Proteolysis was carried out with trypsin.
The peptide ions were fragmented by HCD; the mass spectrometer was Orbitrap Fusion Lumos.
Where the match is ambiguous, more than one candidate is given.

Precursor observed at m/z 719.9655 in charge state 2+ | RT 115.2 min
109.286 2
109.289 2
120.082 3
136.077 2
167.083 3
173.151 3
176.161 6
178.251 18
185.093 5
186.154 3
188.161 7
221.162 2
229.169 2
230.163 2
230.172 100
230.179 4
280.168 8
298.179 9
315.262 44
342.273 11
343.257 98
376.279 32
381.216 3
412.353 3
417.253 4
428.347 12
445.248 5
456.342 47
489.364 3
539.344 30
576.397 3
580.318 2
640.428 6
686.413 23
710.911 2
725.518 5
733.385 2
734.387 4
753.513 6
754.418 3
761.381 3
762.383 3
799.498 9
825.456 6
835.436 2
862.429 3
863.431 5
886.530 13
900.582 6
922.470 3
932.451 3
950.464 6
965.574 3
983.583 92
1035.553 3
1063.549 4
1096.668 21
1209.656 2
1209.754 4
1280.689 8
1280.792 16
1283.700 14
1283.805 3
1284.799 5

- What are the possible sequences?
  (+229.16)-IIPSLFYK(+229.16) [firm, 99%]

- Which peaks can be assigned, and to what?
  Imm-F = 120.082 | Imm-Y = 136.077 | internal-PS-H2O = 167.083 | internal-PS = 185.093 | tag ion = 230.172 | internal-IPS-H2O = 280.168 | internal-IPS = 298.179 | a1 = 315.262 | b1 = 343.257 | y1 = 376.279 | a2 = 428.347 | internal-PSLF = 445.248 | b2 = 456.342 | y2 = 539.344 | b4 = 640.428 | y3 = 686.413 | a5 = 725.518 | b5 = 753.513 | y4 = 799.498 | y5 = 886.530 | b6 = 900.582 | y6-H2O = 965.574 | y6 = 983.583 | y7 = 1096.668

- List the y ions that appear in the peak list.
  y1, y2, y3, y4, y5, y6 and y7.

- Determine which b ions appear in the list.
  b1, b2, b4, b5 and b6.

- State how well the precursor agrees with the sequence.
  Computed m/z 719.9573, giving +11.3 ppm error.